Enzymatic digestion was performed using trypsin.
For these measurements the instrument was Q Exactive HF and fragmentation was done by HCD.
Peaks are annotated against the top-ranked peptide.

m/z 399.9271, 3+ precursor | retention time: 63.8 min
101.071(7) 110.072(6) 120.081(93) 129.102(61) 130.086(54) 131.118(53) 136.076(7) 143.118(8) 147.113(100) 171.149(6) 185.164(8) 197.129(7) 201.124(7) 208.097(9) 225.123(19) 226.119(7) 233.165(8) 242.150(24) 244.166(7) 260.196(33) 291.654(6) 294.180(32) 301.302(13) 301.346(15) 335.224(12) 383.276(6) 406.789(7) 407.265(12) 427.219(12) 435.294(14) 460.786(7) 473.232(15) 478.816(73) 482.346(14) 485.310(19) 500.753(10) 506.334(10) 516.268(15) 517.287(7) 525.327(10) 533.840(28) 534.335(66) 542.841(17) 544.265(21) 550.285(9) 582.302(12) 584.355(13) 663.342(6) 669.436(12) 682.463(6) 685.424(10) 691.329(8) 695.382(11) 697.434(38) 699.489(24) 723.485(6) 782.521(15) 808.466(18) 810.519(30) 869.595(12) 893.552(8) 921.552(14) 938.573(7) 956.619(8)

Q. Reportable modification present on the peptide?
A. None to report.

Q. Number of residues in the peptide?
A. 11 residues long.

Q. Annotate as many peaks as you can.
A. 147.113: y1, 260.196: y2, 699.489: y6, 406.789: y7^2, 869.595: y8, 435.294: y8^2, 956.619: y9, 478.816: y9^2, 542.841: y10^2, 242.150: b2, 938.573: b9, 129.102: y1-18, 130.086: y1-17, 682.463: y6-17, 533.840: y10-18^2, 534.335: y10-17^2, 225.123: b2-17, 695.382: b7-17, 808.466: b8-17, 921.552: b9-17, 460.786: b9-18^2, 383.276: int. RLI, 101.071: imm(Q)

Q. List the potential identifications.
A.
  LQSGIGRLILK - 0.99
Another precursor seems to contribute: MRGQAFVIFK, 3+, precursor 399.56. Ions: 294.180: y2, 407.265: y3, 473.232: b4, 506.334: y4, 544.265: b5, 691.329: b6